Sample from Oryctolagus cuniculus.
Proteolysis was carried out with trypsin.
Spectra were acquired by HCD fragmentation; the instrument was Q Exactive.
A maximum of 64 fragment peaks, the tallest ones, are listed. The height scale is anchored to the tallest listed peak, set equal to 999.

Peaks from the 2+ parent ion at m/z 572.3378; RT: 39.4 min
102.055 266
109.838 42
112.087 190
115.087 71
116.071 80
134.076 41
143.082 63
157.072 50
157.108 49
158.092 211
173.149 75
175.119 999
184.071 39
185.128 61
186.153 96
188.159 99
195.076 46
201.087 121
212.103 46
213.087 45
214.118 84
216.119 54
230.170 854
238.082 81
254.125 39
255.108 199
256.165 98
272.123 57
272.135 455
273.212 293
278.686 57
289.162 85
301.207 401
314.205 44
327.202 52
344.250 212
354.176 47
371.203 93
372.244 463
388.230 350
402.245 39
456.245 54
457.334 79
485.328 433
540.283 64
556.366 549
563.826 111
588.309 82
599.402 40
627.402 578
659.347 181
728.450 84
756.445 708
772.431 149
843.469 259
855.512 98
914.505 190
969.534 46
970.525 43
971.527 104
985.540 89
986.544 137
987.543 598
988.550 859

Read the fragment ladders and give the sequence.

Taking the precursor at m/z 572.3378 with its charge of 2+, we get a neutral mass of 1142.661 Da.

The y ladder begins at 19.018 (water plus a proton) and is read from the C-terminus:
y1 175.119: +156.101 = R
y2 289.162: +114.043 = N
y3 388.230: +99.068 = V
y5 588.309: +200.079 = perhaps A + E (order unknown)
y6 659.347: +71.038 = A
y7 772.431: +113.084 = L/I
y8 843.469: +71.038 = A
End of the y ladder to MH+: 300.20 = A with the terminal +229.16

Starting from a proton (1.007), the b series reads from the N-terminus:
b1 301.207: +300.200 = A with the terminal +229.16
b2 372.244: +71.037 = A
b3 485.328: +113.084 = L/I
b4 556.366: +71.038 = A
b5 627.402: +71.036 = A
b6 756.445: +129.043 = E
b7 855.512: +99.067 = V
How far from the last b ion to MH+ minus water? 270.15 = perhaps N + R (order unknown)

The peptide that matches is [TMT6plex]-AALAAEVNR, with a calculated mass of 1142.661 Da. Telling L from I takes more than these masses.

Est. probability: 99%
Peak identities: 175.119 y1+; 289.162 y2+; 388.230 y3+; 588.309 y5+; 659.347 y6+; 772.431 y7+; 843.469 y8+; 301.207 b1+; 372.244 b2+; 485.328 b3+; 556.366 b4+; 627.402 b5+; 756.445 b6+; 855.512 b7+; 157.108 y1-H2O+; 158.092 y1-NH3+; 272.135 y2-NH3+; 371.203 y3-NH3+; 273.212 a1+; 344.250 a2+; 457.334 a3+; 728.450 a6+; 563.826 precursor-NH3++; 115.087 internal-AA-CO; 143.082 internal-AA; 185.128 internal-AL; 201.087 internal-AE; 214.118 internal-VN; 256.165 internal-ALA; 272.123 internal-AAE; 327.202 internal-ALAA; 102.055 immonium E; 112.087 immonium R-NH3; 230.170 intact tag